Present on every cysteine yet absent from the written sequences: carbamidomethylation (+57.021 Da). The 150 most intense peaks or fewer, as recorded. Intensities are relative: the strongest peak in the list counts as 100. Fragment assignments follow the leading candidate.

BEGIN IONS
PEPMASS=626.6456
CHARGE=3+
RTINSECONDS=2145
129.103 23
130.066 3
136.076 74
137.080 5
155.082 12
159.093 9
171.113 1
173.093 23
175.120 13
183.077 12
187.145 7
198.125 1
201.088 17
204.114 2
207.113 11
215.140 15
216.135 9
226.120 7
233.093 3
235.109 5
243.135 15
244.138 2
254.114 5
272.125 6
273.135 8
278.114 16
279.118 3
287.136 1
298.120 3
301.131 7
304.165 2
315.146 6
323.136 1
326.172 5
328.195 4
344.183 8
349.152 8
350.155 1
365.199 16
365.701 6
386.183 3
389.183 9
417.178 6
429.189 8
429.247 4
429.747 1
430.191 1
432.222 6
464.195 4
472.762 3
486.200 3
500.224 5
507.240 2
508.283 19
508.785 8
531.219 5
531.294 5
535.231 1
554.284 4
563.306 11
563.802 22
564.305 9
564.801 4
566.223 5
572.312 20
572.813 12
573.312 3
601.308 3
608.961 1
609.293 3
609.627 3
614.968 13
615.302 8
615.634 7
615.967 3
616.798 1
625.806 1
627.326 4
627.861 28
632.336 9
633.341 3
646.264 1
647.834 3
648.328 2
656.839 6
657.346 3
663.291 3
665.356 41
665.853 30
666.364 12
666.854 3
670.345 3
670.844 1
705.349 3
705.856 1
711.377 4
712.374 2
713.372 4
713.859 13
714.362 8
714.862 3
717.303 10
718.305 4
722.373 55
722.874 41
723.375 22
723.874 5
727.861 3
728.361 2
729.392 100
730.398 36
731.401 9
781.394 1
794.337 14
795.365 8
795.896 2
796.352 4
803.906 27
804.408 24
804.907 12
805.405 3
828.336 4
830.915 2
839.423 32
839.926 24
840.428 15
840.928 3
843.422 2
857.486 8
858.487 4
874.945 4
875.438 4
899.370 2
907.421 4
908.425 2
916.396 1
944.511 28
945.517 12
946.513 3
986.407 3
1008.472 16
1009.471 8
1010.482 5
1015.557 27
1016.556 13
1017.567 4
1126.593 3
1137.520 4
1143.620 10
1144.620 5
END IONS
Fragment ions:
y6: 729.392
Imm-Y: 136.076
y12^2: 722.373
y11^2: 665.356
y12^2 13C: 722.874
y6 13C: 730.398
y14^2: 839.423
y11^2 13C: 665.853
y8: 944.511
y9: 1015.557
y13^2: 803.906
y14^2 13C: 839.926
y13^2 13C: 804.408
a2: 173.093
y10-NH3^2: 563.802
y12^2 13C2: 723.375
y10^2: 572.312
y9^2: 508.283
b2: 201.088
y6^2: 365.199
internal YN: 278.114
y14^2 13C2: 840.428
y9 13C: 1016.556
y1: 175.120
y12-NH3^2: 713.859
y8 13C: 945.517
y10^2 13C: 572.813
y13^2 13C2: 804.907
b2-H2O: 183.077
internal AY-CO: 207.113
y10-H2O^2: 563.306
y10: 1143.620
b6-H2O: 717.303
y10-NH3^2 13C: 564.305
Imm-W: 159.093
y5: 632.336
y6 13C2: 731.401
internal SK: 216.135
y7: 857.486
y12-NH3^2 13C: 714.362
internal NW-CO: 273.135
y9^2 13C: 508.785
internal NWQ: 429.189
internal AYN: 349.152
internal NW: 301.131
b4-H2O: 417.178
y11-NH3^2: 656.839
b3: 272.125
y3: 432.222
y6^2 13C: 365.701
internal WQ: 315.146
y4: 531.294
Imm-Y 13C: 137.080
b5-H2O: 531.219
internal AY: 235.109
y12^2 13C3: 723.874
y10 13C: 1144.620
internal NWQA: 500.224
b3-H2O: 254.114
y7^2: 429.247
y15^2 13C: 875.438
y15^2: 874.945
y9 13C2: 1017.567
y6-H2O: 711.377
b6-H2O 13C: 718.305
y7 13C: 858.487
internal YNW: 464.195
y12-H2O^2: 713.372
y13^2 13C3: 805.405
y5 13C: 633.341
y8 13C2: 946.513
y10-NH3: 1126.593
y12-NH3^2 13C2: 714.862
y14^2 13C3: 840.928
internal WQA: 386.183
y8^2: 472.762
internal YN 13C: 279.118
y11-NH3^2 13C: 657.346
y10^2 13C2: 573.312
y14-NH3^2: 830.915
y2: 304.165
y7^2 13C: 429.747
internal NWQ 13C: 430.191
b8-H2O: 916.396
internal AYN 13C: 350.155
internal SK-H2O: 198.125
internal AYNW: 535.231
y2-NH3: 287.136
Peptide candidates:
1. EAAYNWQASKPTVQER (very strong, 99%)
Modified residues: none
Chemical formula: C82H124N24O27
Explained intensity: 77%
Cleavages seen: 15 of 15
Protein: BTB/POZ domain-containing protein 2 (BTBD2, Q9BX70)
Protein positions: 91-106
Protein's organism: Homo sapiens
Residues whose order the peaks leave open: none

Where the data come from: Sample: Homo sapiens. For digestion, trypsin was used. Which fragmentation method? HCD.